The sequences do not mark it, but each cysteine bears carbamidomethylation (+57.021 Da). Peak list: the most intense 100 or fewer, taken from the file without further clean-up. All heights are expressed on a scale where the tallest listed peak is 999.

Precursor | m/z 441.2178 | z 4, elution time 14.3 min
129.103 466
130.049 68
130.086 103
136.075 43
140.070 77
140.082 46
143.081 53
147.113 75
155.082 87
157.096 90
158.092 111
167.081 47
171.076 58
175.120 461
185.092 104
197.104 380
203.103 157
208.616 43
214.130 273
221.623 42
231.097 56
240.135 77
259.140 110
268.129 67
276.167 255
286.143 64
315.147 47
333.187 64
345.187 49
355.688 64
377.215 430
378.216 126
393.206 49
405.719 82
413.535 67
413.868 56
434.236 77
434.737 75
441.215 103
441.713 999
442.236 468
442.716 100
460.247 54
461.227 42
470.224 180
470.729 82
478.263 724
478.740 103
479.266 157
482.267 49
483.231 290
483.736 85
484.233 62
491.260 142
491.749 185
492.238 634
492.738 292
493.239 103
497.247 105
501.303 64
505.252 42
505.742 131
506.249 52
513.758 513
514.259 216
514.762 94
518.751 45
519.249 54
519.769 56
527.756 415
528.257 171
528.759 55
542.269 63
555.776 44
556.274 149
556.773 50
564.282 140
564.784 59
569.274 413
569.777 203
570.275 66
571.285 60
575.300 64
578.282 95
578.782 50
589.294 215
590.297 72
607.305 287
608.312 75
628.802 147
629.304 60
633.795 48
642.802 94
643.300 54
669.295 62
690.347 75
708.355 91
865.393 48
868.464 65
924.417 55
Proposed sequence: GRPGEGRGN[Deamidated]TATETTTR [strong, 95%]
Mods: deamidation on N9
Chemical formula: C68H116N26O29
Precursor mass error: +1.1 ppm
Matched intensity: 54%
Bonds covered: 10 of 16
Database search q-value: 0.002
Interpreted peaks:
internal-PG: 155.082
y1-NH3: 158.092
y1: 175.120
internal-TT-H2O: 185.092
b2-NH3: 197.104
internal-TT: 203.103
b2: 214.130
internal-TE: 231.097
y2-NH3: 259.140
y2: 276.167
b7(2+): 355.688
y3: 377.215
y3 isotope: 378.216
p(4+): 441.215
y4: 478.263
y4 isotope: 479.266
b10-H2O(2+): 483.231
b10-H2O(2+) isotope: 483.736
b10-H2O(2+) 2nd isotope: 484.233
b10(2+): 492.238
b10(2+) isotope: 492.738
b10(2+) 2nd isotope: 493.239
b5: 497.247
b11-H2O(2+): 518.751
b11-H2O(2+) isotope: 519.249
b11(2+): 527.756
b11(2+) isotope: 528.257
b11(2+) 2nd isotope: 528.759
b12-H2O(2+): 569.274
b12-H2O(2+) isotope: 569.777
b12-H2O(2+) 2nd isotope: 570.275
b12(2+): 578.282
b12(2+) isotope: 578.782
y5-H2O: 589.294
y5-H2O isotope: 590.297
y5: 607.305
y5 isotope: 608.312
b13-H2O(2+): 633.795
b13(2+): 642.802
b13(2+) isotope: 643.300
y6-H2O: 690.347
y6: 708.355
b9-NH3: 865.393

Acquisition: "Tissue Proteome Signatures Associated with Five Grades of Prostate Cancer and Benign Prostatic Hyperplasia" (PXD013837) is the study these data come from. Derived from Homo sapiens. Sample details: material: prostate tissue; clinical group: benign prostatic hyperplasia. Digest: trypsin. Acquired on Q Exactive with HCD.